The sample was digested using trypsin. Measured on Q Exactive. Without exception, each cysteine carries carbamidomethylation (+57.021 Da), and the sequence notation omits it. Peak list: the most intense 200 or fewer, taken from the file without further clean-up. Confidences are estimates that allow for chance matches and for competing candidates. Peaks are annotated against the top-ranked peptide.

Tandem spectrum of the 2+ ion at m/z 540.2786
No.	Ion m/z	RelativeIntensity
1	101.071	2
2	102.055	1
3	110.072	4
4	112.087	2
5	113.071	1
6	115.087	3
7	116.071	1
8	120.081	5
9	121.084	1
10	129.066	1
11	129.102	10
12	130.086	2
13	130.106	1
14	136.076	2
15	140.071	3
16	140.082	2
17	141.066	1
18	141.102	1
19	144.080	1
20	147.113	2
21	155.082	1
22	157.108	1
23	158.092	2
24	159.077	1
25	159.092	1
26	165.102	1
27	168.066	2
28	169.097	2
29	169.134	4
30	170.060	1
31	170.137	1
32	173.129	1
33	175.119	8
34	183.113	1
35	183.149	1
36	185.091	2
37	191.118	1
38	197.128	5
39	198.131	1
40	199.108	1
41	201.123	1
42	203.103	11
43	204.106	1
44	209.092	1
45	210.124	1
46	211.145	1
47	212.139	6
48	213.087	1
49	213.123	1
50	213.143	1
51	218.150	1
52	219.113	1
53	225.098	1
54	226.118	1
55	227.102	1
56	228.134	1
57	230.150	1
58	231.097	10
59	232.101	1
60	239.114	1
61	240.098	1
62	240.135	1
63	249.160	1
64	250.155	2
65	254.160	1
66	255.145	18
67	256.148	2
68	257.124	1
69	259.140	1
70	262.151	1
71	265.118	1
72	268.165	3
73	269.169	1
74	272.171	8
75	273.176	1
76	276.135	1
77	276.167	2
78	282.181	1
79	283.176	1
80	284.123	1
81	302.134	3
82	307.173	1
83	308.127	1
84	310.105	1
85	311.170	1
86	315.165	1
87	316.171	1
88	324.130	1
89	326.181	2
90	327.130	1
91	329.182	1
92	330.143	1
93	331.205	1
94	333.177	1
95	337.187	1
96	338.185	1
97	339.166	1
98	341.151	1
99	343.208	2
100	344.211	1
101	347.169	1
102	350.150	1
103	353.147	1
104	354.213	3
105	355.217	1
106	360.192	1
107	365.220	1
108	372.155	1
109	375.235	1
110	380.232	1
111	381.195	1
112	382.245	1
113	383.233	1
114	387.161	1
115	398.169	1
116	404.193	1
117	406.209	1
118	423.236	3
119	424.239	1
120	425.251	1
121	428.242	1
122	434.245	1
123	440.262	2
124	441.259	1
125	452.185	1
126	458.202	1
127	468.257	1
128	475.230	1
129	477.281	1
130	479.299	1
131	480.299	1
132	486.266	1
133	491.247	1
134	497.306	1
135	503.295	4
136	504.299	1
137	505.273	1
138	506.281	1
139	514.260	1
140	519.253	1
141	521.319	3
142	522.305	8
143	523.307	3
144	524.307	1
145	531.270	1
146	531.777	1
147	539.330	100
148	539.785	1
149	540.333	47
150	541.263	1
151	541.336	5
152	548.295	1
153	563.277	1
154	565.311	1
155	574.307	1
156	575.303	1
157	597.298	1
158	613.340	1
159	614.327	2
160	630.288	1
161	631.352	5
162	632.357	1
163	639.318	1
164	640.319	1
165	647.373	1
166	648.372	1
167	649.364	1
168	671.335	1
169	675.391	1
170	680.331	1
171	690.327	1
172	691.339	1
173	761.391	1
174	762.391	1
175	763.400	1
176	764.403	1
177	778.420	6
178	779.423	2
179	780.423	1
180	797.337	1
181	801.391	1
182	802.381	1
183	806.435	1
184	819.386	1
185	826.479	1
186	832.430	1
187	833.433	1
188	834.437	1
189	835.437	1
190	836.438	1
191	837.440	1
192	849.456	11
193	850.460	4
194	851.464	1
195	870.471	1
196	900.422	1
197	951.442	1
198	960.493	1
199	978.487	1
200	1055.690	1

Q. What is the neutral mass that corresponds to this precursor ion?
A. 1078.543 Da, found by subtracting 1.00728 from the m/z and multiplying the difference by 2.

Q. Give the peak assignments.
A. 175.119 is y1 | 276.167 is y2 | 375.235 is y3 | 503.295 is y4 | 631.352 is y5 | 778.420 is y6 | 849.456 is y7 | 231.097 is b2 | 302.134 is b3 | 157.108 is y1-H2O | 158.092 is y1-NH3 | 259.140 is y2-NH3 | 486.266 is y4-NH3 | 613.340 is y5-H2O | 614.327 is y5-NH3 | 307.173 is y5-H2O^2+ | 761.391 is y6-NH3 | 832.430 is y7-NH3 | 960.493 is y8-H2O | 213.087 is b2-H2O | 284.123 is b3-H2O | 203.103 is a2 | 531.270 is prec-H2O^2+ | 311.170 is internal QVT-H2O | 329.182 is internal QVT | 347.169 is internal AFQ | 404.193 is internal FQQ | 475.230 is internal AFQQ | 101.071 is immonium Q | 102.055 is immonium E | 112.087 is immonium R-NH3 | 120.081 is immonium F | 121.084 is immonium F isotope | 204.106 is a2 isotope | 232.101 is b2 isotope | 504.299 is y4 isotope | 632.357 is y5 isotope | 779.423 is y6 isotope | 780.423 is y6 2nd isotope | 833.433 is y7-NH3 isotope | 850.460 is y7 isotope | 851.464 is y7 2nd isotope

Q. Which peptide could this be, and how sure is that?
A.
  TEAFQQVTR (firm)